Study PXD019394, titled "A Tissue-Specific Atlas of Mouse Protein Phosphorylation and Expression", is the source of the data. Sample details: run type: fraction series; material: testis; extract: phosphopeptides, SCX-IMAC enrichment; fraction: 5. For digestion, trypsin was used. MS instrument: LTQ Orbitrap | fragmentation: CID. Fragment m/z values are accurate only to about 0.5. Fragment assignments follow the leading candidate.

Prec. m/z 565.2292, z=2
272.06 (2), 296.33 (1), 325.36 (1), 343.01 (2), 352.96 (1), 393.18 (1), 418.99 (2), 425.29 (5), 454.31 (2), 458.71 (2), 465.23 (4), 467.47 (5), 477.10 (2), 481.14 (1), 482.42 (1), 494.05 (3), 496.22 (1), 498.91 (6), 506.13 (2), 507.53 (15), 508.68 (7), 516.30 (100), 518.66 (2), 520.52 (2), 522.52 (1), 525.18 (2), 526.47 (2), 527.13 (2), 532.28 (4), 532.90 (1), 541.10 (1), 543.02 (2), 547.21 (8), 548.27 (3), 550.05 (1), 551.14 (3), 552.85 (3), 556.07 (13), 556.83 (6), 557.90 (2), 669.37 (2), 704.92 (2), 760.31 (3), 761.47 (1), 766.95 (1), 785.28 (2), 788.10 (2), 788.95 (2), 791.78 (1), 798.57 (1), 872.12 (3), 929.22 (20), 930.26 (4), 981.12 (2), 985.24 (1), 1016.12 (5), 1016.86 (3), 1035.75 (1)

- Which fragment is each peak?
  * 425.29 = y3
* 785.28 = y6
* 872.12 = y7
* 929.22 = y8
* 465.23 = y8(2+)
* 1016.12 = y9
* 516.30 = parent-H3PO4(2+)
* 556.07 = parent-H2O(2+)
* 930.26 = y8 iso1

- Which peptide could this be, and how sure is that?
  * ISGSEC[Carbamidomethyl]AT[Phospho]PK (fairly high, 90%)

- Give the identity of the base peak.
  The signal at m/z 516.30 is annotated parent-H3PO4(2+): the whole peptide after loss of phosphoric acid.

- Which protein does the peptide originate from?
  Transcription initiation factor TFIID subunit 3 (Taf3, Q5HZG4), residues 427 to 436.

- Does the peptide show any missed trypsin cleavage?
  Zero missed sites.

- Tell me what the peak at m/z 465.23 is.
  You are looking at y8(2+) at m/z 465.23, which corresponds to the last 8 residues (GSECATPK), charge 2+.